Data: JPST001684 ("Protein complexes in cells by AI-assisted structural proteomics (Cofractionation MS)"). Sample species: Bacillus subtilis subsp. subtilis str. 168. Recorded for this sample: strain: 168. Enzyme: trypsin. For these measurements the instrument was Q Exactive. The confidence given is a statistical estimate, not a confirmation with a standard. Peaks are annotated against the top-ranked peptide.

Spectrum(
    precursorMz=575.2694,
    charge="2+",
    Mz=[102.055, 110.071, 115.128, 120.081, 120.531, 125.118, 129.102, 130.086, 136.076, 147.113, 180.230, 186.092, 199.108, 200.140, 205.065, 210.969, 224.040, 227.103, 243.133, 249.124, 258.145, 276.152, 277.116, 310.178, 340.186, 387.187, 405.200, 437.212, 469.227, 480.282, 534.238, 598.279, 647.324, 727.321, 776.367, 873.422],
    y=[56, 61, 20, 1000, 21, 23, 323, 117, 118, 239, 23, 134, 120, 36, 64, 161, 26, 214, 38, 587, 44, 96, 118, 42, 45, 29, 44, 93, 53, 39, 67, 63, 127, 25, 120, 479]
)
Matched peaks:
mz,ion
147.11,y(1)
276.15,y(2)
405.20,y(3)
534.24,y(4)
647.32,y(5)
776.37,y(6)
873.42,y(7)
437.21,y(7)^2+
277.12,b(2)
129.10,y(1)-H2O
130.09,y(1)-NH3
258.15,y(2)-H2O
387.19,y(3)-H2O
598.28,b(5)-H2O
727.32,b(6)-H2O
249.12,a(2)
199.11,internal-EP-CO
227.10,internal-EP
243.13,internal-EL
340.19,internal-PEL
469.23,internal-EPEL
102.06,immonium E
120.08,immonium F
Possible identities:
1) FEPELEEEK - 0.99
Error: +0.4 ppm; Bond coverage: 7 of 8; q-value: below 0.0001; Source protein: Glycerol kinase (glpK, P18157); Position in protein: 469-477; Organism: Bacillus subtilis; Stretches of unproven order: F1-E2